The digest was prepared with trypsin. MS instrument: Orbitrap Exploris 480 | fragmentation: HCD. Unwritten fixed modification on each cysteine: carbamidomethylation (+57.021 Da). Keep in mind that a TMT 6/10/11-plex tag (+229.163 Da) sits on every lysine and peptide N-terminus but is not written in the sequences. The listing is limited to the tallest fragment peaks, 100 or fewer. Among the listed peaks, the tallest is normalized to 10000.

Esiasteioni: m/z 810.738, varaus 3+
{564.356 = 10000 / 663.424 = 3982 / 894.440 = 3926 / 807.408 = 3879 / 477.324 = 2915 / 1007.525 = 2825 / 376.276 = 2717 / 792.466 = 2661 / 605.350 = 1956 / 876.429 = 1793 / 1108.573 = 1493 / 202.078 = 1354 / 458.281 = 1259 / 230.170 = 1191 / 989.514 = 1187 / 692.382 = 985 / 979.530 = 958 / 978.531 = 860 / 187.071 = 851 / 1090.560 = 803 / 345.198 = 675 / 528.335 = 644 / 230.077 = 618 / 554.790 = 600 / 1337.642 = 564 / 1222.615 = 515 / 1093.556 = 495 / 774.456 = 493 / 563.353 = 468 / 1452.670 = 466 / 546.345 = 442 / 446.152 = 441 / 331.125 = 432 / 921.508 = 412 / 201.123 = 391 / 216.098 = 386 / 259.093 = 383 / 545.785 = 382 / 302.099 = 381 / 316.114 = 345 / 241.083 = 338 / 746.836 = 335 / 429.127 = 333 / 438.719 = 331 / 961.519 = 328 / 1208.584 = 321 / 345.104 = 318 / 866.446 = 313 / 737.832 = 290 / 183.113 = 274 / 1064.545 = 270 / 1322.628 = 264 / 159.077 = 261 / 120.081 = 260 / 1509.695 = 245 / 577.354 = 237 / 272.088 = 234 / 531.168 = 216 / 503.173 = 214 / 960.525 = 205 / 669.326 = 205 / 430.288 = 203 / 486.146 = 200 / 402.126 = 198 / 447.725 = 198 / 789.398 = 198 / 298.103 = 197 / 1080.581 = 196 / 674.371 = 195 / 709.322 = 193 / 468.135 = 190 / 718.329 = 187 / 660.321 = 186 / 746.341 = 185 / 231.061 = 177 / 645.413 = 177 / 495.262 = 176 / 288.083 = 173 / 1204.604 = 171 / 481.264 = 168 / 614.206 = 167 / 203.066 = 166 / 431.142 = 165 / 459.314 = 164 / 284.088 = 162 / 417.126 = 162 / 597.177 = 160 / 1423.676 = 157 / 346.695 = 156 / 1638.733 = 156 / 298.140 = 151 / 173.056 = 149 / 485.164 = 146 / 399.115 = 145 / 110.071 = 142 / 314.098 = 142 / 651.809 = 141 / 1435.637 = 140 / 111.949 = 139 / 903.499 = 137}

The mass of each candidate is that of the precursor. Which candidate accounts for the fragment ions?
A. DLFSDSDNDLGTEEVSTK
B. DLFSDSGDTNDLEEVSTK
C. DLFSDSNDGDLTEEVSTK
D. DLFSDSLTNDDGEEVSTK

(D)

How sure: secure, 99%
Explained peaks:
* 120.081 = imm. F
* 159.077 = int(GE-CO)
* 173.056 = int(DG)
* 183.113 = int(SL-H2O)
* 187.071 = int(GE)
* 201.123 = int(SL)
* 203.066 = int(SD)
* 216.098 = int(TN)
* 230.077 = int(ND)
* 230.170 = whole tag
* 231.061 = int(DD)
* 241.083 = int(EE-H2O)
* 259.093 = int(EE)
* 284.088 = int(DGE-H2O)
* 288.083 = int(DDG)
* 298.103 = int(GEE-H2O)
* 302.099 = int(DGE)
* 316.114 = int(GEE)
* 331.125 = int(TND)
* 345.104 = int(NDD)
* 345.198 = b1
* 376.276 = y1
* 402.126 = int(NDDG)
* 417.126 = int(DDGE)
* 430.288 = a2
* 431.142 = int(DGEE)
* 446.152 = int(TNDD)
* 458.281 = b2
* 459.314 = y2-H2O
* 477.324 = y2
* 546.345 = y3-H2O
* 564.356 = y3
* 577.354 = a3
* 605.350 = b3
* 645.413 = y4-H2O
* 663.424 = y4
* 674.371 = b4-H2O
* 692.382 = b4
* 774.456 = y5-H2O
* 789.398 = b5-H2O
* 792.466 = y5
* 807.408 = b5
* 866.446 = a6
* 876.429 = b6-H2O
* 894.440 = b6
* 903.499 = y6-H2O
* 921.508 = y6
* 960.525 = y7-H2O
* 978.531 = y7
* 979.530 = a7
* 989.514 = b7-H2O
* 1007.525 = b7
* 1080.581 = a8
* 1090.560 = b8-H2O
* 1093.556 = y8
* 1108.573 = b8
* 1204.604 = b9-H2O
* 1208.584 = y9
* 1222.615 = b9
* 1322.628 = y10
* 1337.642 = b10
* 1423.676 = y11
* 1435.637 = b11-NH3
* 1452.670 = b11
* 1509.695 = b12
* 1638.733 = b13